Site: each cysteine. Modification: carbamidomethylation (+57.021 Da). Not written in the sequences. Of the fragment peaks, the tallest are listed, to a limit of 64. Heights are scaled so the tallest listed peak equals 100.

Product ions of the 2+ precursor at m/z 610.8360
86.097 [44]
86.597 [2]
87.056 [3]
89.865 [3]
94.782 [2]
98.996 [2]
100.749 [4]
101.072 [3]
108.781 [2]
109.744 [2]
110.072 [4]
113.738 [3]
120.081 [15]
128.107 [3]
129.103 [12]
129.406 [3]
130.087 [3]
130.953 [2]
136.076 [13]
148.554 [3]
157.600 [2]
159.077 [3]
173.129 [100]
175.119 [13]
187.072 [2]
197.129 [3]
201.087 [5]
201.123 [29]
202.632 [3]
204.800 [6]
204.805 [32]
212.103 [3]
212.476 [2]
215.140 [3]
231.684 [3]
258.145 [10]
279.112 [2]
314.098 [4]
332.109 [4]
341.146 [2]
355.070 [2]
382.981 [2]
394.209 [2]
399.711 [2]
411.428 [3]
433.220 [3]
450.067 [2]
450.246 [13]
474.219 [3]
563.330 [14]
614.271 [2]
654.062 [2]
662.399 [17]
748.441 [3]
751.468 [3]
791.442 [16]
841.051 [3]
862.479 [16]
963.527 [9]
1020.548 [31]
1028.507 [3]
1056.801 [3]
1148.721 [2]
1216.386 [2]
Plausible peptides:
* SLGTAEVIFQR [0.99]
Mods: none
Elemental formula: C54H89N15O17
Calculated mass: 1219.6561 Da
Precursor error: +1.1 ppm
Observed mass: 1219.657 Da
Order taken from the database: S1-L2, F9-Q10
Matched peaks:
* 86.097 = imm(L/I)
* 101.072 = imm(Q)
* 120.081 = imm(F)
* 159.077 = internal GT
* 173.129 = a2+
* 175.119 = y1+
* 201.087 = internal AE
* 201.123 = b2+
* 258.145 = b3+
* 433.220 = y3-NH3+
* 450.246 = y3+
* 563.330 = y4+
* 662.399 = y5+
* 791.442 = y6+
* 862.479 = y7+
* 963.527 = y8+
* 1020.548 = y9+

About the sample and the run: The protease here was trypsin. Data acquired on Q Exactive.